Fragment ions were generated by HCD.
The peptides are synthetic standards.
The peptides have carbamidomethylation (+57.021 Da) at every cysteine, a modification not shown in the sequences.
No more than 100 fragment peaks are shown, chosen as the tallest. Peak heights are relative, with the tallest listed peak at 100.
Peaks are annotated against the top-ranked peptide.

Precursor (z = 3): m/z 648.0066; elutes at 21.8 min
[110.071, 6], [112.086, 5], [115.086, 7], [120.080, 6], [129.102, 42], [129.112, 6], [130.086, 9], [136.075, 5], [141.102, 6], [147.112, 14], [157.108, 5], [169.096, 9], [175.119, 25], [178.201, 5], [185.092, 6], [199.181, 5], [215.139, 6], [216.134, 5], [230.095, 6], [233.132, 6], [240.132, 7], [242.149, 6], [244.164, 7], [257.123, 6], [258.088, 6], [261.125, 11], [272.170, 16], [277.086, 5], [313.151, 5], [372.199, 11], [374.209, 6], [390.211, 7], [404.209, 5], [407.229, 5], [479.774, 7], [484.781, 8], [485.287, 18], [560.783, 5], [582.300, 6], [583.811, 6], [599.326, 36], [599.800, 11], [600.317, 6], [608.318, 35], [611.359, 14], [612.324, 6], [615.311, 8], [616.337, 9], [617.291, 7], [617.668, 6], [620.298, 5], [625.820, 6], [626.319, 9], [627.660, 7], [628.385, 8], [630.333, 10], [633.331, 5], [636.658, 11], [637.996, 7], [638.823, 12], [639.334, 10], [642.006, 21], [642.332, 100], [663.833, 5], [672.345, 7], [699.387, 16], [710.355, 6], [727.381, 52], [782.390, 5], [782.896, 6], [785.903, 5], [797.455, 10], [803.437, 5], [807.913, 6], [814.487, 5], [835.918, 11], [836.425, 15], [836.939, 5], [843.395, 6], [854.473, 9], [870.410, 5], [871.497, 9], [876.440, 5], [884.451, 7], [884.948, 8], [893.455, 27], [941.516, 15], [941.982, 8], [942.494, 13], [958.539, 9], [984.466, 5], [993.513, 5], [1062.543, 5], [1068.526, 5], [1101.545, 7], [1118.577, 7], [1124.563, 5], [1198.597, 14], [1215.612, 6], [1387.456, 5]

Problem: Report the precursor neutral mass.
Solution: 1940.998 Da, found by subtracting 1.00728 from the m/z and multiplying the difference by 3.

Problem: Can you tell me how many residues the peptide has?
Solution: 17 residues.

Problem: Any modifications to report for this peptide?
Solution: Nope.

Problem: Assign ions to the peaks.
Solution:
112.086 imm R-NH3
129.112 a1
157.108 y1-H2O
175.119 y1
215.139 TL internal
230.095 PC-CO internal
258.088 PC internal
272.170 y2
372.199 b3
404.209 b7-NH3²⁺
479.774 y9²⁺
485.287 b4
582.300 b5-NH3
599.326 b5
599.800 y11-NH3²⁺
608.318 y11²⁺
611.359 y5-NH3
628.385 y5
642.006 precursor-H2O³⁺
642.332 precursor-NH3³⁺
663.833 y12-NH3²⁺
672.345 y12²⁺
699.387 a6
710.355 b6-NH3
727.381 b6
785.903 y14²⁺
797.455 y7-NH3
814.487 y7
835.918 b15²⁺
836.425 y15²⁺
854.473 y8-NH3
871.497 y8
884.451 b16²⁺
884.948 y16-NH3²⁺
893.455 y16²⁺
941.516 y9-NH3
958.539 y9
984.466 b8
1101.545 y10-NH3
1118.577 y10
1198.597 y11-NH3
1215.612 y11

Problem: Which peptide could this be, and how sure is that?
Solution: RNTLNQPCSGSVSLRPR (almost certain, 99%)

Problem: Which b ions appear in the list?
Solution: b3, b4, b5, b6, b8, b15 and b16.